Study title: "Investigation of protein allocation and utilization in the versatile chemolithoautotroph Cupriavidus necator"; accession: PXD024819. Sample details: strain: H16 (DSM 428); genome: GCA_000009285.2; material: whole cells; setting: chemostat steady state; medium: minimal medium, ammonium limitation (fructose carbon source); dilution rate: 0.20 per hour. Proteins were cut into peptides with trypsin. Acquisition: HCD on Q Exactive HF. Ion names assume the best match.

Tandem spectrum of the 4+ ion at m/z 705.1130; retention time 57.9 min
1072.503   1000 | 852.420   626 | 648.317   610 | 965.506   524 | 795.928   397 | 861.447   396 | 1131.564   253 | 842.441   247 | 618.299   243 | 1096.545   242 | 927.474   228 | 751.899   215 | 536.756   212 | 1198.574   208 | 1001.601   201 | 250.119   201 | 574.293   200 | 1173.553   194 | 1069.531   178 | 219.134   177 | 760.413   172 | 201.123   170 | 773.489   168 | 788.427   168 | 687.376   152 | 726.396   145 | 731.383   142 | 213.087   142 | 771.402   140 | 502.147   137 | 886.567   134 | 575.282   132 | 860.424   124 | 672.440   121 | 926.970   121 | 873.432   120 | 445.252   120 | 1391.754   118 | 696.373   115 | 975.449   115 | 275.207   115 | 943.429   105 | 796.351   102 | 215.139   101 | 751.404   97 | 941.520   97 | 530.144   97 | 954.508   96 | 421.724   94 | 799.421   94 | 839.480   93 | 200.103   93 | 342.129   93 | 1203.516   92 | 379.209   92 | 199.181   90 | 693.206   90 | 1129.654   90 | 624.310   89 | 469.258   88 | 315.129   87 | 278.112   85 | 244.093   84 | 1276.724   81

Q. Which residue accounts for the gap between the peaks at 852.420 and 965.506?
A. The gap is 113.086, which matches leucine or isoleucine (L/I), residue mass 113.084.

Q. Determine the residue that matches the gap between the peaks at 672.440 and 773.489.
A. Between the peaks lies a gap of 101.049, matching threonine (T), for which the residue mass is 101.048.

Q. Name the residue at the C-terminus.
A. Lysine, symbol K.

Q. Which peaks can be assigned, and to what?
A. 275.207 -> y2 +KK, 672.440 -> y6, 773.489 -> y7 +T, 886.567 -> y8 +L, 1001.601 -> y9 +D, 1129.654 -> y10 +Q, 1276.724 -> y11 +F, 1391.754 -> y12 +D, 696.373 -> y12^2, 760.413 -> y13^2 +Q, 795.928 -> y14^2 +A, 861.447 -> y15^2 +M, 926.970 -> y16^2 +M, 624.310 -> b6, 852.420 -> b8 +LD, 965.506 -> b9 +I, 1096.545 -> b10 +M, 687.376 -> y12-18^2, 751.404 -> y13-18^2, 751.899 -> y13-17^2, 315.129 -> AQD internal, 927.474 -> y16^2 isotope

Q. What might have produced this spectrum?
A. {"ATNSHLLDIMMAQDFQDLTGQVIKK": 0.99}

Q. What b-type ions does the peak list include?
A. b6, b8, b9 and b10.

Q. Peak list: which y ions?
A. y2, y6, y7, y8, y9, y10, y11, y12, y13, y14, y15 and y16.